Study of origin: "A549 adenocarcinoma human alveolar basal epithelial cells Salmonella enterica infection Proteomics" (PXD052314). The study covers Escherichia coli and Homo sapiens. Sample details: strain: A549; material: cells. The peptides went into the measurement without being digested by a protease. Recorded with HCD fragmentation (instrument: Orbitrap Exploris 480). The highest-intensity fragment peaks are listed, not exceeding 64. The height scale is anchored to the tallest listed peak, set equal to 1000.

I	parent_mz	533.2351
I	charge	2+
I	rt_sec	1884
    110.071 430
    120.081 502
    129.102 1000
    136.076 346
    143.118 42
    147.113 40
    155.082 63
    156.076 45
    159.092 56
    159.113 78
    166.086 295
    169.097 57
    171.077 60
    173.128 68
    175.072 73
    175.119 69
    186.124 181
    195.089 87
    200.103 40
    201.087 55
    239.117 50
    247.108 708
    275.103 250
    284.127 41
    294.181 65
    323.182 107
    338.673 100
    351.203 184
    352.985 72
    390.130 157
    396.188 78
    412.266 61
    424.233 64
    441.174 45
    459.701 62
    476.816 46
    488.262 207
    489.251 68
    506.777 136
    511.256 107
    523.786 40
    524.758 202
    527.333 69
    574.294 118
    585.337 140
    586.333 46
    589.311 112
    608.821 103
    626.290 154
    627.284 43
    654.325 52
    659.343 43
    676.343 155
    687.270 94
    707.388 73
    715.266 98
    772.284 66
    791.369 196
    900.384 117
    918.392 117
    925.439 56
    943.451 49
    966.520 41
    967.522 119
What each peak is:
mz,ion
247.108,a2
120.081,F immonium
110.071,H immonium
136.076,Y immonium
166.086,y1
275.103,b2
488.262,y4
791.369,y7
351.203,y3
186.124,int(GK)
390.130,b3
676.343,y6
900.384,b8
589.311,y5
323.182,int(HGK)
338.673,y6 2+
715.266,b6
687.270,a6
195.089,int(HG)
396.188,y7 2+
772.284,b7
294.181,y2
424.233,int(THGK)
441.174,int(DSTH)
Sequence: [-17.0265]-QYDSTHGKF (99%)
Modified residues: cyclisation to pyroglutamate on the N-terminus | Chemical formula: C48H64N12O16 | Calculated mass: 1064.4563 Da | Mass error: -0.6 ppm | Explained intensity: 55% | Source protein: Glyceraldehyde-3-phosphate dehydrogenase (GAPDH, P04406) | Position in protein: 48-56 | Measured neutral mass: 1064.456 Da | Order not shown by the fragments: Q1-Y2